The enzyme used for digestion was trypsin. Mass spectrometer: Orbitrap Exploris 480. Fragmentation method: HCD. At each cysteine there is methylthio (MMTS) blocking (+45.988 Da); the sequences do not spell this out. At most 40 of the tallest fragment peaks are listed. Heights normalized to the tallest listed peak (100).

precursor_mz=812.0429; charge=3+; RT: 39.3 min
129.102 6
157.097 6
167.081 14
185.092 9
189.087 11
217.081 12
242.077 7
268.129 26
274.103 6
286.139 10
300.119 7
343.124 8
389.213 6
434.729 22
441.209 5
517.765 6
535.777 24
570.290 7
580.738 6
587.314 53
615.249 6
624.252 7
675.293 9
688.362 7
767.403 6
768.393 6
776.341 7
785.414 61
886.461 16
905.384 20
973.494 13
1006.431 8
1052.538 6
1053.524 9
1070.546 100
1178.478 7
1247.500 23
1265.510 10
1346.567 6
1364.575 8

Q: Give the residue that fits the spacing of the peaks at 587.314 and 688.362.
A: It works out to 101.048, which fits threonine (T) (residue mass 101.048).

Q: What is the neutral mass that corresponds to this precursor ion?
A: Computed: 2433.107 Da. Method: (m/z − 1.00728) × 3.

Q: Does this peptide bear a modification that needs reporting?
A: No modification to report.

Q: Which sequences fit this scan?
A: DTTNKDTETGDSVPSTPTPTNQK, probability 99%

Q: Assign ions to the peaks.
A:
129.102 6 y1-H2O
157.097 6 int. PS-CO
167.081 14 int. PS-H2O
185.092 9 int. PS
189.087 11 a2
217.081 12 b2
242.077 7 n/a
268.129 26 int. PST-H2O
274.103 6 int. TGD
286.139 10 int. PST
300.119 7 b3-H2O
343.124 8 n/a
389.213 6 y3
434.729 22 y8-H2O^2
441.209 5 int. PTNQ
517.765 6 n/a
535.777 24 y10^2
570.290 7 y5-NH3
580.738 6 b11-H2O^2
587.314 53 y5
615.249 6 n/a
624.252 7 b12-H2O^2
675.293 9 b6
688.362 7 y6
767.403 6 y7-H2O
768.393 6 y7-NH3
776.341 7 b7
785.414 61 y7
886.461 16 y8
905.384 20 b8
973.494 13 y9
1006.431 8 b9
1052.538 6 y10-H2O
1053.524 9 y10-NH3
1070.546 100 y10
1178.478 7 b11
1247.500 23 b12-H2O
1265.510 10 b12
1346.567 6 b13-H2O
1364.575 8 b13

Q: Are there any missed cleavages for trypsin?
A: 1 skipped, after K5.

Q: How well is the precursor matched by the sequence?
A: -3.1 ppm, based on a calculated m/z of 812.0454.